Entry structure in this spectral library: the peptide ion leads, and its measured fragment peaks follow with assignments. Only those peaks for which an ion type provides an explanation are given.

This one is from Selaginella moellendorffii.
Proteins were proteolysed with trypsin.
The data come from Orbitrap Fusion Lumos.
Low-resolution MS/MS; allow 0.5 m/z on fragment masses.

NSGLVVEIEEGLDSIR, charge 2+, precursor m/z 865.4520
[789.5] 25 y7,
[918.8] 65 y8,
[919.8] 40 y8 iso1,
[1031.7] 45 y9,
[1160.8] 100 y10,
[1240.8] 34 b12,
[1259.8] 66 y11,
[1261.0] 46 y11 iso1
Match confidence: very strong